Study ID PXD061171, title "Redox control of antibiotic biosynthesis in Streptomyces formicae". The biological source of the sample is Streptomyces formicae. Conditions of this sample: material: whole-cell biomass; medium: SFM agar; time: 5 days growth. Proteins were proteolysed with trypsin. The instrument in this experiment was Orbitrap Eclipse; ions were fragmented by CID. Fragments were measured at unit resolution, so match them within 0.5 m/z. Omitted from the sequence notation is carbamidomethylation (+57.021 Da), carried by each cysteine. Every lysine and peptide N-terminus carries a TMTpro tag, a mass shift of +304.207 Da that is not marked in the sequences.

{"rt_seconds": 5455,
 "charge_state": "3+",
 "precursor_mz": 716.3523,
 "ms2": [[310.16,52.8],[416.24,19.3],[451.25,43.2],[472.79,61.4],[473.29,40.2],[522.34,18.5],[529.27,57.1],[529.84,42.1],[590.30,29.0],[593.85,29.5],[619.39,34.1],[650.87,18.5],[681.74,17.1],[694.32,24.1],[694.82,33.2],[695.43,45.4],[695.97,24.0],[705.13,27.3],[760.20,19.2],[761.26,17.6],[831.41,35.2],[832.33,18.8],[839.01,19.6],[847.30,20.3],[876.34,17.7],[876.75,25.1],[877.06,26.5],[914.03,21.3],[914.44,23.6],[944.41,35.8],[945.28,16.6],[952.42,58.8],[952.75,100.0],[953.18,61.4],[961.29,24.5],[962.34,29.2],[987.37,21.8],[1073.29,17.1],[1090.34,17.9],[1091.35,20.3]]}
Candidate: DAVLQLLENSDCM[Oxidation]YR
Match confidence: very strong
Other contenders: none close
Theoretical neutral mass: 2146.0359 Da | Share of listed intensity explained: 29% | Protein's organism: Streptomyces formicae | Precursor neutral mass: 2146.035 Da | Order not fixed by the main ion series: D1-V3, L4-Q5, D11-Y14
Peak identities: b7(2+) at 529.27, b6 at 944.41, b5 at 831.41, b10(2+) at 694.82, b3 at 590.30, y7 at 961.29, b14(2+) at 987.37, y6 at 847.30, y5 at 760.20, b5 13C at 832.33, b9(2+) at 650.87, y8 at 1090.34, y8-NH3 at 1073.29, b6 13C at 945.28